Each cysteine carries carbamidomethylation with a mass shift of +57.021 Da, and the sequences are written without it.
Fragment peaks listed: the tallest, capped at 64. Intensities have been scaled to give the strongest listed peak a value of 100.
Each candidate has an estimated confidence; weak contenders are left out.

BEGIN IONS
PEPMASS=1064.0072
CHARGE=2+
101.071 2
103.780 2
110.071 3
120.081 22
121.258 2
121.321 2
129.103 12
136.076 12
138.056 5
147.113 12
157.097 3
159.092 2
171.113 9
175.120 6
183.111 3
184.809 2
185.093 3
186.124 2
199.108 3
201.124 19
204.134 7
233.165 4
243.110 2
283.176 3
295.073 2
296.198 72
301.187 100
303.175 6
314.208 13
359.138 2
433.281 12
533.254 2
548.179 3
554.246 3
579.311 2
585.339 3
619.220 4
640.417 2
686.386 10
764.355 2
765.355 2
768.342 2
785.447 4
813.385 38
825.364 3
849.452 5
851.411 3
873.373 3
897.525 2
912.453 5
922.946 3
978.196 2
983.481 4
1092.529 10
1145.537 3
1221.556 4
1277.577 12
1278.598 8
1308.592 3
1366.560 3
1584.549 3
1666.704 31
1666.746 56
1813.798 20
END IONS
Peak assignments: 147.113 -> y1 +K, 204.134 -> y2 +G, 301.187 -> y3 +P, 585.339 -> y7, 686.386 -> y8 +T, 849.452 -> y9 +Y, 1092.529 -> y11 +NE, 1221.556 -> y12 +E, 1308.592 -> y13 +S, 1666.746 -> y16 +PTC, 1813.798 -> y17 +F, 201.124 -> b2 +LS, 314.208 -> b3 +L, 129.103 -> y1-H2O, 186.124 -> y2-H2O, 283.176 -> y3-H2O, 825.364 -> y16-NH3++, 183.111 -> b2-H2O, 296.198 -> b3-H2O, 171.113 -> int. GL, 199.108 -> int. PT, 359.138 -> int. PTC, 120.081 -> Imm-F, 136.076 -> Imm-Y
ID: LSLFPTCSENEYTGGGLPGK
Probability correct: 0.99
Modified residues: only the fixed ones
Formula: C93H143N23O32S
Theoretical neutral mass: 2125.9990 Da
Share of listed intensity explained: 66%
Bond coverage: 12 of 19
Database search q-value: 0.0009
Source protein: Golgi/lysosome glycoprotein 1 (Tb08.26N11.310, Q581Z5)
Precursor neutral mass: 2126.000 Da
Termini: one end was not made by the enzyme

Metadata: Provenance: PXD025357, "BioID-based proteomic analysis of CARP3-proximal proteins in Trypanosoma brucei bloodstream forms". Species sampled: Trypanosoma brucei. The protease here was trypsin. MS used: Q Exactive. Charge deconvolution was applied to those fragments whose charge was readable.